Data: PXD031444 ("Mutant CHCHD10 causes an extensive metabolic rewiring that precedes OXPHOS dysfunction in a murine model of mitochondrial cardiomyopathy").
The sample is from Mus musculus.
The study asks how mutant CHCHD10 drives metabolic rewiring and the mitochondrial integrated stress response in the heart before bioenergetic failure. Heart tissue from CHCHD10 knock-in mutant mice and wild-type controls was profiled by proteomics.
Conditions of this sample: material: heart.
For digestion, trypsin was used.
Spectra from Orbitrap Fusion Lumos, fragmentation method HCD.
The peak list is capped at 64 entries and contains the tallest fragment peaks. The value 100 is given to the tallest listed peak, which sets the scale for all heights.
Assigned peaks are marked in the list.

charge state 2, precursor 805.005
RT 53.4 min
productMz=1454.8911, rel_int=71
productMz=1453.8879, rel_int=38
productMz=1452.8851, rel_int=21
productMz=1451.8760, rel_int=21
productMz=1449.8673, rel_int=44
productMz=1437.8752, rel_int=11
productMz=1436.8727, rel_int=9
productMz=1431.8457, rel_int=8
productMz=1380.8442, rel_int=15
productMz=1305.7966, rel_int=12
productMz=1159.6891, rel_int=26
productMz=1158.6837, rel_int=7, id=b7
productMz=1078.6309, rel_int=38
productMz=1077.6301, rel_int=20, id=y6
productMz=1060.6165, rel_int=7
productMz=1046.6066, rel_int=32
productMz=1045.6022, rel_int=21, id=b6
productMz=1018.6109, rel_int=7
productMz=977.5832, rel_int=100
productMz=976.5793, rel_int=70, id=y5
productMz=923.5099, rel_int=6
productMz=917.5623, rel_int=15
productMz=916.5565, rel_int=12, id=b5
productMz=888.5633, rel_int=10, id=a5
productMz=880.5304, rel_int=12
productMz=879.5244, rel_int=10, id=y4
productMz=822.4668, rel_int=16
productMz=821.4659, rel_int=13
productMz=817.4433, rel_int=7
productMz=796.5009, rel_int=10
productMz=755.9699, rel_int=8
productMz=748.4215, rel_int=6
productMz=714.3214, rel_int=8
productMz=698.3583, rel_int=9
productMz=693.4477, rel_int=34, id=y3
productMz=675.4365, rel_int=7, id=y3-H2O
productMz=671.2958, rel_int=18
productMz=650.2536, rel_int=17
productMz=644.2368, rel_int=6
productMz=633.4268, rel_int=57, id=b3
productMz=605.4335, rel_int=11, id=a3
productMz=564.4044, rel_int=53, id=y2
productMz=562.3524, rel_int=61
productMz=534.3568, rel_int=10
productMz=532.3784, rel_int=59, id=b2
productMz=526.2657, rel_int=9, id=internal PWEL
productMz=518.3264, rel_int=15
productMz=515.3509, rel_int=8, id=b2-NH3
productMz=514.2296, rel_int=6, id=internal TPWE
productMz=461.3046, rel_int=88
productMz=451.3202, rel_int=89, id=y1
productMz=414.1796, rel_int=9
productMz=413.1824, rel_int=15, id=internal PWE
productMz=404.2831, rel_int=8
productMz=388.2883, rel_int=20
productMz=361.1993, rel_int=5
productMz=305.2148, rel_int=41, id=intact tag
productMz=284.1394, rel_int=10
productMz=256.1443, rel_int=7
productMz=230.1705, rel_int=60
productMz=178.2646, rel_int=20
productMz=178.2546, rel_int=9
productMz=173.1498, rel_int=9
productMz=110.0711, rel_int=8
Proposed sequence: VK(+304.21)TPWELK(+304.21) - 0.99
Formula: C64[13C]14H127N13[15N]4O18
Explained intensity: 36%
Measured neutral mass: 1607.995 Da
Order not shown by the fragments: V1-K2